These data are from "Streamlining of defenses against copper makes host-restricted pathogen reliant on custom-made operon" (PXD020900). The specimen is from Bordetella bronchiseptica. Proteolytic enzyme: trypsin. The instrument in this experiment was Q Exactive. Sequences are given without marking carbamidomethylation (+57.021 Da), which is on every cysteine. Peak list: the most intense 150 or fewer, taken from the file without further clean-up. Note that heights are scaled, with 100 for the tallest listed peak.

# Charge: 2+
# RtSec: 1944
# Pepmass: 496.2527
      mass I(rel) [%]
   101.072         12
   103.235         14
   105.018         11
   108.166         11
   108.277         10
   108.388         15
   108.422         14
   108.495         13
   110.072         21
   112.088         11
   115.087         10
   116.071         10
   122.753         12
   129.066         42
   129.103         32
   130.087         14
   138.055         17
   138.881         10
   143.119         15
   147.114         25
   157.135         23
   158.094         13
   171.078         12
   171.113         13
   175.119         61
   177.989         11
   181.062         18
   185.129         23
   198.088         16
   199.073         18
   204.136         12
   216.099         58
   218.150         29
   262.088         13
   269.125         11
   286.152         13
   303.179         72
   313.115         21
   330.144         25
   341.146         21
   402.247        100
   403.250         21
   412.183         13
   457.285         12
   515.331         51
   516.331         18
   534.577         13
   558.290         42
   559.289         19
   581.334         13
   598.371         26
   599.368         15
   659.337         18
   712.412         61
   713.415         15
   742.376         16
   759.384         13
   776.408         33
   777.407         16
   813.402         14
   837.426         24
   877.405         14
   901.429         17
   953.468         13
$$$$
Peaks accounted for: Q immonium 101.072, R-NH3 immonium 112.088, y1-NH3+ 158.094, y1+ 175.119, b2-H2O+ 198.088, b2-NH3+ 199.073, b2+ 216.099, y2-NH3+ 286.152, y2+ 303.179, b3-NH3+ 313.115, b3+ 330.144, y3+ 402.247, y3+ iso1 403.250, y4+ 515.331, y4+ iso1 516.331, y5-CH4SO+ 598.371, y6-CH4SO+ 712.412, y6-CH4SO+ iso1 713.415, y6-NH3+ 759.384, y6+ 776.408, y6+ iso1 777.407
Proposed peptide: TNNM(ox)IVQR - 99%
Mods: oxidation on M4 | Elemental formula: C39H70N14O14S | Theoretical neutral mass: 990.4917 Da | Precursor error: -0.8 ppm | Matched intensity: 48% | Backbone bonds with an ion: 6 of 7 | Protein match: Large ribosomal subunit protein uL2 (rplB, Q7WRC2) | Protein positions: 264-271 | Measured neutral mass: 990.491 Da | Order taken from the database: T1-N2